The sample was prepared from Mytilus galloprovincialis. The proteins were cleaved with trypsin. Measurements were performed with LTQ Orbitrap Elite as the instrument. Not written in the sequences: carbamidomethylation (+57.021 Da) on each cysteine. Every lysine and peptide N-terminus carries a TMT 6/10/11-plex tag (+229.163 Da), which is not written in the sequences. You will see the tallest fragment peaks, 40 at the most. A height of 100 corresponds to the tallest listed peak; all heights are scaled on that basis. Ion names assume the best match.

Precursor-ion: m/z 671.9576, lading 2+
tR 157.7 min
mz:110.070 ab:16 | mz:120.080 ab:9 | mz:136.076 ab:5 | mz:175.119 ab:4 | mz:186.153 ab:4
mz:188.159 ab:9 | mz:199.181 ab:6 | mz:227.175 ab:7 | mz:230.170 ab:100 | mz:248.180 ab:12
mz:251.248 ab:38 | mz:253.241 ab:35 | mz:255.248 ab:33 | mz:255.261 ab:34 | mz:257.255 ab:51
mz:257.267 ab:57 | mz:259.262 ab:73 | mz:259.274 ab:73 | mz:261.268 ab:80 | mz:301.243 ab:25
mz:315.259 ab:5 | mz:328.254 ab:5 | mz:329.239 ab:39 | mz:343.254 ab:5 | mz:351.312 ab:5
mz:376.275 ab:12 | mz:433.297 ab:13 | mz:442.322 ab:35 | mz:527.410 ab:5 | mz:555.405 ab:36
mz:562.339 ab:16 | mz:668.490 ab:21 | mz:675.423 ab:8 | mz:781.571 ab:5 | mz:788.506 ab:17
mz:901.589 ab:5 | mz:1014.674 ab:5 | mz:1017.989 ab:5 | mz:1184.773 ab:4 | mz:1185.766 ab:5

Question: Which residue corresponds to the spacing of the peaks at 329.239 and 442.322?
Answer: That is a gap of 113.083, so it matches leucine or isoleucine (L/I) (residue mass 113.084).

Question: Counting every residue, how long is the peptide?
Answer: 8 residues.

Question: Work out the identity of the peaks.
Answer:
* 376.275 = y1 +K
* 433.297 = y2 +G
* 562.339 = y3 +E
* 675.423 = y4 +I
* 788.506 = y5 +L
* 901.589 = y6 +L
* 1014.674 = y7 +L
* 329.239 = b1 +V
* 442.322 = b2 +L
* 555.405 = b3 +L
* 668.490 = b4 +L
* 781.571 = b5 +I
* 301.243 = a1
* 527.410 = a3
* 230.170 = whole tag

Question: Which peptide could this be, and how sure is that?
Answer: VLLLIEGK
Estimated confidence: 0.99
Alternative assignments: nothing close

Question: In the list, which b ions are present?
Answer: b1, b2, b3, b4 and b5.

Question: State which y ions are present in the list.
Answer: y1, y2, y3, y4, y5, y6 and y7.

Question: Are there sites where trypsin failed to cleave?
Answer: Missed cleavages: none.

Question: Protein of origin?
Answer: 3'(2'),5'-bisphosphate nucleotidase 1 (MGAL_10B044150, A0A8B6HIA5), residues 114 to 121.